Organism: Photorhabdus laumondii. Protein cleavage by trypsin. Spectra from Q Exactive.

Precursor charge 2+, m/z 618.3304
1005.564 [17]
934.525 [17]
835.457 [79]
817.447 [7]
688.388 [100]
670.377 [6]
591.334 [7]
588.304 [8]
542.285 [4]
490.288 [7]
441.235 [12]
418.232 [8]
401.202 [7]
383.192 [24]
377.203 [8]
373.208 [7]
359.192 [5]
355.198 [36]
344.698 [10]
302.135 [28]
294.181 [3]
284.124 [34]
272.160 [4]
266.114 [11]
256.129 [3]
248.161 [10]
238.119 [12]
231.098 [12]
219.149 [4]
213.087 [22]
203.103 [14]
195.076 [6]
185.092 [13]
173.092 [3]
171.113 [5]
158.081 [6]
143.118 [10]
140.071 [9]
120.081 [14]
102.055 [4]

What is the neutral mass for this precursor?
(m/z − 1.00728) × 2 = 1234.646 Da.

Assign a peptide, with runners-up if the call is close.
- ETAVFPTLETK, probability 0.99

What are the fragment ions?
{"a1": 102.055, "imm. F": 120.081, "int(AV-CO)": 143.118, "int(AV)": 171.113, "int(TA)": 173.092, "a2": 203.103, "b2-H2O": 213.087, "b2": 231.098, "y2": 248.161, "int(TAV)": 272.160, "b3-H2O": 284.124, "b3": 302.135, "y6(2+)": 344.698, "y3-H2O": 359.192, "a4": 373.208, "y3": 377.203, "b4-H2O": 383.192, "b4": 401.202, "y7(2+)": 418.232, "int(PTLE)": 441.235, "y4": 490.288, "int(PTLET)": 542.285, "y5": 591.334, "y6-H2O": 670.377, "y6": 688.388, "y7-H2O": 817.447, "y7": 835.457, "y8": 934.525, "y9": 1005.564}